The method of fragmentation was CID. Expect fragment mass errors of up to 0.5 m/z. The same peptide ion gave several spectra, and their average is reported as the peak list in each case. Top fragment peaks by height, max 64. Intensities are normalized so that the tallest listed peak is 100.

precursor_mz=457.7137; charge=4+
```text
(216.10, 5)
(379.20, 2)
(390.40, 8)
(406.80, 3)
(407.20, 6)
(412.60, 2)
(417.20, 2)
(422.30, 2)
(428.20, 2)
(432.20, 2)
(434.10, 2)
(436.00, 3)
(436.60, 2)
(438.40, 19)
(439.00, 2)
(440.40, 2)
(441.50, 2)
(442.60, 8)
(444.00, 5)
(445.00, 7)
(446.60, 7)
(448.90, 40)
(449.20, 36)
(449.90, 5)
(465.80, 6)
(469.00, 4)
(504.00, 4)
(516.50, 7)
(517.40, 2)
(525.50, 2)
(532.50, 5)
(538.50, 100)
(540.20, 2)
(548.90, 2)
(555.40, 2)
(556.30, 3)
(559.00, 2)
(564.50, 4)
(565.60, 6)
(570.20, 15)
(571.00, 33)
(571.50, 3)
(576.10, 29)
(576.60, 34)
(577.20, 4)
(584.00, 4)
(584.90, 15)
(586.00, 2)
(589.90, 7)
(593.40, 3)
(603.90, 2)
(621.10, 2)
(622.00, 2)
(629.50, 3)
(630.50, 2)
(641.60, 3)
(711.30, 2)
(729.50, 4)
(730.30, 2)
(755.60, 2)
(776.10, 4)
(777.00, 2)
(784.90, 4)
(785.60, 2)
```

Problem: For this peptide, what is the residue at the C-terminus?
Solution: Lysine [K].

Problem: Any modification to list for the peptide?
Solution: No, there is none to report.

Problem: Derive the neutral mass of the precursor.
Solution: 1826.826 Da, from (m/z − 1.00728) × 4.

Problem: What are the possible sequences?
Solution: {"TNCDLLHDHGEADFLK": "99%"}

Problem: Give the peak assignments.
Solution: 216.10 [b2] | 407.20 [y3] | 538.50 [y14^3+] | 576.60 [y15^3+] | 584.90 [y10^2+] | 593.40 [y5] | 784.90 [b14^2+]